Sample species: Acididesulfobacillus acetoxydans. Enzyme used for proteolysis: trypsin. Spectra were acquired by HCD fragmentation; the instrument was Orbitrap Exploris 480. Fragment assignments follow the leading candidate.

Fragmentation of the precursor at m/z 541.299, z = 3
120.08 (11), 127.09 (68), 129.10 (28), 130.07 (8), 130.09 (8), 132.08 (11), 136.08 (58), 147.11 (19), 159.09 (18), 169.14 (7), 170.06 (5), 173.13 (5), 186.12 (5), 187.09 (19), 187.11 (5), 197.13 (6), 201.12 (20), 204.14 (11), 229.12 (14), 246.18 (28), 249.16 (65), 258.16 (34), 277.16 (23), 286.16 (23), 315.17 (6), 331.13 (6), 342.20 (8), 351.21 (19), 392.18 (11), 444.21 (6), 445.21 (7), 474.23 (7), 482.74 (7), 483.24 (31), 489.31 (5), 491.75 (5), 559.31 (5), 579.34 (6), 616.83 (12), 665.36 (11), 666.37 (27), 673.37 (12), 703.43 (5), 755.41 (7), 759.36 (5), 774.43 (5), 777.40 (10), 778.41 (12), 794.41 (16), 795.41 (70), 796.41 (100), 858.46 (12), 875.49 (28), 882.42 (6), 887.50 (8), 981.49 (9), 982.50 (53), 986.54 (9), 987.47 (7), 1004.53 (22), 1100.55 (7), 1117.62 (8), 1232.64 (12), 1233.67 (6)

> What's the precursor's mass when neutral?
Subtract 1.00728 from the m/z and multiply the result by 3: 1620.875 Da.

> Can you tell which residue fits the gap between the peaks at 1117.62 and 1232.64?
A residue mass of 115.03, that of aspartate (D), matches the observed gap of 115.02.

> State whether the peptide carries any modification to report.
Modifications to report: none.

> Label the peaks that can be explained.
a2 249.16
Y immonium 136.08
y8 875.49
y1-H2O 129.10
y2 246.18
b2 277.16
y9 1004.53
y1 147.11
y11 1232.64
y12++ 673.37
y8-NH3 858.46
y11++ 616.83
internal YLD 392.18
internal LDI 342.20
y10 1117.62
y1-NH3 130.09
y10++ 559.31
y6 703.43
y4 489.31

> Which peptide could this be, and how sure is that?
IYLDIEGDTIKDVK (confidence 99%)

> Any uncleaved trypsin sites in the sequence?
1, namely after K11.